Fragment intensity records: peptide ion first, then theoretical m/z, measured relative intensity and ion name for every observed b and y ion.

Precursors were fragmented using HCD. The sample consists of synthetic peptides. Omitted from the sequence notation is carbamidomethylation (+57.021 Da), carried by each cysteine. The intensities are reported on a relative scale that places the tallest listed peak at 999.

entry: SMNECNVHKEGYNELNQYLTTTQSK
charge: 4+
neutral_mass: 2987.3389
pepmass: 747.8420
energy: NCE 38
msms:
  147.113: 276  # y1
  219.080: 300  # b2
  234.145: 357  # y2
  333.123: 105  # b3
  362.203: 161  # y3
  463.251: 467  # y4
  564.299: 470  # y5
  665.346: 999  # y6
  778.430: 554  # y7
  782.319: 63  # b13^2
  846.841: 75  # b14^2
  941.494: 203  # y8
  960.404: 79  # b16^2

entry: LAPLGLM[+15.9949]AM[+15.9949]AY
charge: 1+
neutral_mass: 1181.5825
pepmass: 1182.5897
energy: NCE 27
msms:
  182.081: 2  # y1
  185.128: 2  # b2
  282.181: 16  # b3
  395.265: 6  # b4
  400.154: 49  # y3
  452.287: 47  # b5
  471.191: 34  # y4
  565.371: 89  # b6
  618.226: 126  # y5
  712.406: 162  # b7
  731.310: 36  # y6
  783.443: 152  # b8
  788.332: 73  # y7
  901.416: 24  # y8
  930.479: 138  # b9
  998.469: 999  # y9
  1001.516: 144  # b10
  1069.506: 41  # y10

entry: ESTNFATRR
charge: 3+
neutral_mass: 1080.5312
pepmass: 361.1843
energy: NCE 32
msms:
  166.114: 31  # y2^2
  175.119: 657  # y1
  216.638: 94  # y3^2
  252.156: 415  # y4^2
  325.690: 899  # y5^2
  331.220: 22  # y2
  382.712: 999  # y6^2
  432.268: 82  # y3
  433.236: 666  # y7^2
  476.752: 288  # y8^2
  503.305: 150  # y4
  650.373: 51  # y5
  764.416: 14  # y6

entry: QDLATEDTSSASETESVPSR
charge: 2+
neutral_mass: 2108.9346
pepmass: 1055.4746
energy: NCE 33
msms:
  175.119: 44  # y1
  244.093: 313  # b2
  357.177: 400  # b3
  359.204: 999  # y3
  428.214: 145  # b4
  458.272: 84  # y4
  545.304: 187  # y5
  674.347: 46  # y6
  775.394: 165  # y7
  904.437: 104  # y8
  991.445: 359  # y19^2
  991.469: 359  # y9
  1062.506: 186  # y10
  1149.538: 307  # y11
  1236.570: 351  # y12
  1337.618: 243  # y13
  1452.645: 256  # y14
  1581.688: 121  # y15
  1682.735: 123  # y16

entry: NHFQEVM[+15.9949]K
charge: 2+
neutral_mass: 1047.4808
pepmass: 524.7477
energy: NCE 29
msms:
  147.113: 312  # y1
  252.109: 999  # b2
  294.148: 288  # y2
  393.217: 89  # y3
  399.178: 256  # b3
  467.726: 541  # y7^2
  650.318: 122  # y5
  755.347: 117  # b6
  797.386: 490  # y6

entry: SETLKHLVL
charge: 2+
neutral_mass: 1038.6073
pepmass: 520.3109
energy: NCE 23
msms:
  132.102: 36  # y1
  217.082: 172  # b2
  231.170: 135  # y2
  318.130: 54  # b3
  344.254: 9  # y3
  348.687: 12  # b6^2
  405.229: 272  # b7^2
  412.274: 140  # y7^2
  431.214: 21  # b4
  454.764: 999  # b8^2
  476.795: 21  # y8^2
  481.313: 32  # y4
  559.309: 9  # b5
  609.408: 53  # y5
  696.367: 56  # b6
  722.492: 48  # y6
  809.452: 242  # b7
  823.540: 149  # y7
  908.520: 43  # b8

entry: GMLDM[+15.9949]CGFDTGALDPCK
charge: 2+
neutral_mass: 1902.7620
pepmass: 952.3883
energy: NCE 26
msms:
  147.113: 49  # y1
  189.069: 85  # b2
  302.153: 33  # b3
  307.143: 69  # y2
  404.196: 999  # y3
  417.180: 62  # b4
  519.223: 304  # y4
  564.216: 81  # b5
  632.307: 117  # y5
  703.344: 57  # y6
  724.246: 66  # b6
  744.302: 112  # y13^2
  760.366: 178  # y7
  781.268: 27  # b7
  801.815: 81  # y14^2
  858.357: 175  # y15^2
  861.413: 202  # y8
  928.336: 65  # b8
  976.440: 224  # y9
  1043.363: 79  # b9
  1123.509: 94  # y10
  1144.411: 37  # b10
  1180.530: 257  # y11
  1272.469: 28  # b12
  1340.561: 211  # y12
  1385.553: 58  # b13
  1487.596: 38  # y13
  1500.580: 159  # b14
  1602.623: 48  # y14

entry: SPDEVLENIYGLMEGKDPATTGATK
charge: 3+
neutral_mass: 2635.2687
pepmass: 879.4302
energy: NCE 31
msms:
  147.113: 96  # y1
  185.092: 255  # b2
  248.160: 149  # y2
  300.119: 457  # b3
  319.198: 61  # y3
  376.219: 153  # y4
  429.162: 765  # b4
  477.267: 170  # y5
  495.267: 22  # y10^2
  523.777: 45  # y11^2
  528.230: 427  # b5
  578.314: 144  # y6
  588.299: 60  # y12^2
  641.314: 124  # b6
  649.352: 35  # y7
  653.819: 96  # y13^2
  710.361: 45  # y14^2
  738.872: 187  # y15^2
  746.404: 999  # y8
  770.357: 68  # b7
  820.403: 301  # y16^2
  861.431: 302  # y9
  876.945: 67  # y17^2
  884.400: 103  # b8
  933.967: 202  # y18^2
  994.469: 139  # b18^2
  997.484: 90  # b9
  998.488: 371  # y19^2
  1046.548: 372  # y11
  1055.030: 514  # y20^2
  1104.564: 200  # y21^2
  1169.086: 78  # y22^2
  1175.590: 230  # y12
  1217.568: 69  # b11
  1226.599: 118  # y23^2
  1306.631: 237  # y13
  1330.652: 33  # b12
  1419.715: 55  # y14
  1476.736: 196  # y15
  1639.800: 123  # y16

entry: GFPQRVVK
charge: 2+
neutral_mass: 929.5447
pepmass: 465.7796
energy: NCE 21
msms:
  147.113: 96  # y1
  205.097: 100  # b2
  246.181: 22  # y2
  302.150: 3  # b3
  343.193: 16  # b6^2
  345.250: 3  # y3
  363.735: 999  # y6^2
  392.727: 33  # b7^2
  437.269: 20  # y7^2
  501.351: 12  # y4
  586.310: 9  # b5
  629.409: 18  # y5
  685.378: 28  # b6
  726.462: 280  # y6
  784.446: 79  # b7

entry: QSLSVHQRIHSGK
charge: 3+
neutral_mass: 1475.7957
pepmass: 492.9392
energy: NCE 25
msms:
  147.113: 116  # y1
  216.098: 263  # b2
  291.166: 142  # y3
  329.182: 75  # b3
  413.238: 162  # y7^2
  481.768: 447  # y8^2
  531.302: 301  # y9^2
  574.818: 999  # y10^2
  631.360: 839  # y11^2
  665.852: 173  # b12^2
  674.876: 739  # y12^2

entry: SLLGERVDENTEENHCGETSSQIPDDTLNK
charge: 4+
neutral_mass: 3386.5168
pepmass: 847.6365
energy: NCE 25
msms:
  147.113: 37  # y1
  201.123: 86  # b2
  261.156: 27  # y2
  401.701: 341  # y7^2
  475.287: 26  # y4
  590.314: 60  # y5
  705.341: 78  # y6
  724.315: 34  # b19^3
  802.394: 999  # y7
  825.023: 26  # b22^3
  862.717: 57  # b23^3
  915.478: 93  # y8
  942.413: 25  # b16^2
  1025.446: 30  # y27^3
  1035.445: 145  # b18^2
  1085.969: 50  # b19^2
  1129.485: 100  # b20^2
  1137.993: 38  # y20^2
  1173.001: 60  # b21^2
  1237.030: 277  # b22^2
  1293.572: 71  # b23^2

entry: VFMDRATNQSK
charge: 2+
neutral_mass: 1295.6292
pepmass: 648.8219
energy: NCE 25
msms:
  147.113: 10  # y1
  234.145: 11  # y2
  247.144: 10  # b2
  362.203: 4  # y3
  402.720: 10  # y7^2
  476.246: 3  # y4
  525.753: 7  # y9^2
  532.253: 4  # b9^2
  575.769: 5  # b10^2
  577.294: 3  # y5
  599.288: 8  # y10^2
  649.313: 999  # b5
  804.432: 5  # y7
  821.397: 4  # b7
  919.459: 3  # y8
  935.440: 6  # b8
  1050.500: 8  # y9
  1063.499: 14  # b9
  1150.531: 10  # b10
  1197.568: 3  # y10

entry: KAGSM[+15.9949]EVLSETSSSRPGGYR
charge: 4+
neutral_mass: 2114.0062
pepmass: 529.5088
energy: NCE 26
msms:
  175.119: 29  # y1
  246.118: 18  # b5^2
  310.639: 93  # b6^2
  344.193: 9  # b4
  360.173: 75  # b7^2
  396.709: 17  # y7^2
  416.715: 29  # b8^2
  440.225: 84  # y8^2
  460.231: 45  # b9^2
  466.232: 13  # y13^3
  483.741: 280  # y9^2
  491.228: 57  # b5
  534.265: 510  # y10^2
  549.278: 37  # y5
  598.786: 283  # y11^2
  620.271: 351  # b6
  642.302: 999  # y12^2
  698.844: 658  # y13^2
  719.339: 357  # b7
  748.379: 30  # y14^2
  812.900: 11  # y15^2
  832.423: 119  # b8
  919.455: 16  # b9

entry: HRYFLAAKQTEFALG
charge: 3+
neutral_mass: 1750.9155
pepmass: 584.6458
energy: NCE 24
msms:
  189.123: 228  # y2
  229.119: 20  # b3^2
  260.160: 16  # y3
  359.195: 24  # b5^2
  394.714: 24  # b6^2
  407.229: 9  # y4
  430.232: 34  # b7^2
  457.231: 10  # b3
  518.277: 11  # y10^2
  558.309: 13  # b9^2
  604.299: 16  # b4
  608.833: 21  # b10^2
  673.354: 79  # b11^2
  717.383: 27  # b5
  729.885: 15  # y13^2
  746.888: 186  # b12^2
  782.407: 999  # b13^2
  788.420: 23  # b6
  838.949: 11  # b14^2
  859.457: 35  # b7